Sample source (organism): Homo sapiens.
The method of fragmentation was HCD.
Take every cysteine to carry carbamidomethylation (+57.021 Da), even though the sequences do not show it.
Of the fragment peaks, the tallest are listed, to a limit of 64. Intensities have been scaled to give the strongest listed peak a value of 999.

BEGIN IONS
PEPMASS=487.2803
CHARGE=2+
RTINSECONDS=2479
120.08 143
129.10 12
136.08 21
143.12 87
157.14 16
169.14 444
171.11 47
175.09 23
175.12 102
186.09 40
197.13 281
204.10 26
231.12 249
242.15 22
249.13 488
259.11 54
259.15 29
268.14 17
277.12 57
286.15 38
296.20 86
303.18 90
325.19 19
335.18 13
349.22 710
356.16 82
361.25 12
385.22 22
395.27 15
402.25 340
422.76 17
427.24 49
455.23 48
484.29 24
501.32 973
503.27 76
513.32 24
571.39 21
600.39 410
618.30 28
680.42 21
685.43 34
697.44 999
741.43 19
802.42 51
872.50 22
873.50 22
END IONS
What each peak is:
120.08  immonium F
169.14  internal PV-28
175.12  y1
197.13  internal PV
249.13  a2
259.11  b2-18
277.12  b2
286.15  y2-17
296.20  internal PVV
303.18  y2
349.22  y6(2+)
356.16  b3-18
385.22  y3-17
395.27  internal PVVV
402.25  y3
422.76  y7(2+)
455.23  b4-18
484.29  y4-17
501.32  y4
600.39  y5
680.42  y6-17
697.44  y6
Ranked matches: {"EFPVVVQR": "99%"}
Chemical formula: C45H72N12O12; Share of listed intensity explained: 85%; Backbone bonds with an ion: 7 of 7; From protein: Docking protein 3 (DOK3, Q7L591); Location: 216-223; Measured neutral mass: 972.546 Da; Stretches of unproven order: none